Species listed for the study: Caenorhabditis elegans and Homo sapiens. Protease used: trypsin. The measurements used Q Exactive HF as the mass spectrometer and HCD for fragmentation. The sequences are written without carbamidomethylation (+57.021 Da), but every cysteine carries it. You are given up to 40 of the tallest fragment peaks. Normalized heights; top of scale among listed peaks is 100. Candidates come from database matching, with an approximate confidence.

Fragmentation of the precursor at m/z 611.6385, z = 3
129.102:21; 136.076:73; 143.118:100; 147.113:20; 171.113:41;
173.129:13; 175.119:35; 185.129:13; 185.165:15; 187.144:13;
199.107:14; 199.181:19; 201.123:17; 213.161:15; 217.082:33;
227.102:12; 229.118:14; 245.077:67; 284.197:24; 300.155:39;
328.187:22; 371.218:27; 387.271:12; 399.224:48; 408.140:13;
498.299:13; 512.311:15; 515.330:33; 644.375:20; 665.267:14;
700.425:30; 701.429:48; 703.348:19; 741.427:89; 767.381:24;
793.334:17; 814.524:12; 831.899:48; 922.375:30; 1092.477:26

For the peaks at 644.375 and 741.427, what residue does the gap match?
Gap: 97.052 | Match: proline (P) | Residue mass: 97.053

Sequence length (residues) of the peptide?
Residue count: 15.

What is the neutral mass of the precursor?
1831.894 Da, which is the difference m/z − 1.00728 multiplied by 3.

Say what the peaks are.
175.119 y1, 387.271 y3, 515.330 y4, 644.375 y5, 741.427 y6, 371.218 y6²⁺, 703.348 y11²⁺, 767.381 y12²⁺, 831.899 y13²⁺, 171.113 b2, 300.155 b3, 1092.477 b9, 498.299 y4-NH3, 143.118 a2, 185.165 internal VL-CO, 199.107 internal PE-CO, 213.161 internal VL, 227.102 internal PE

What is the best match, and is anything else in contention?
{"GLEQFRDMDPEQVLR": "99%"}

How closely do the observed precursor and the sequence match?
The deviation from the calculated m/z of 611.6368 is +2.7 ppm.